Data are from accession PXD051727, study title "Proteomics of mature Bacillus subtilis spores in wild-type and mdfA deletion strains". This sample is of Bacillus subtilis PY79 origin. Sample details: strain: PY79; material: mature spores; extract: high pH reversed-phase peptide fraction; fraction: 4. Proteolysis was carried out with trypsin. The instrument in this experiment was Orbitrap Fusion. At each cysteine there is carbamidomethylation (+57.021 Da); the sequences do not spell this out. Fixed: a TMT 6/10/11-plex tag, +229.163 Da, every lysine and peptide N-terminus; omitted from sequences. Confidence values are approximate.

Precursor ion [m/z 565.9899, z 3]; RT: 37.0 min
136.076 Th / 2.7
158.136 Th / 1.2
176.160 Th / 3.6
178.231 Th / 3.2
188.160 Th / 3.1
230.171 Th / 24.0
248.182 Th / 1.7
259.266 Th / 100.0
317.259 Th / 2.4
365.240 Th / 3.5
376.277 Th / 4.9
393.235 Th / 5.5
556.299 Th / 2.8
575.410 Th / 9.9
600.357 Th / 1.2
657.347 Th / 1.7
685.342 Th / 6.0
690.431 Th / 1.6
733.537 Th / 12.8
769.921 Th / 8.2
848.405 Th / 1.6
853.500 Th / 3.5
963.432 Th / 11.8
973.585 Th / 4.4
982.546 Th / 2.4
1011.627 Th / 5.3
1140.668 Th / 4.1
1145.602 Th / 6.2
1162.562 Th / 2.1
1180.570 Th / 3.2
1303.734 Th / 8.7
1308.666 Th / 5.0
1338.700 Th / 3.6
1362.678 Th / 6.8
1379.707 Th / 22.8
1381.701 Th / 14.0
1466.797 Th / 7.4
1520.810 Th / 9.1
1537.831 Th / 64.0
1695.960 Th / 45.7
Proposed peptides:
  YYEYDKK: 99%
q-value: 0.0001
Ions assigned: 136.076: immonium Y | 230.171: whole tag | 365.240: a1 | 376.277: y1 | 393.235: b1 | 556.299: b2 | 657.347: a3 | 685.342: b3 | 733.537: y2 | 848.405: b4 | 963.432: b5 | 1011.627: y4 | 1140.668: y5 | 1303.734: y6 | 1695.960: p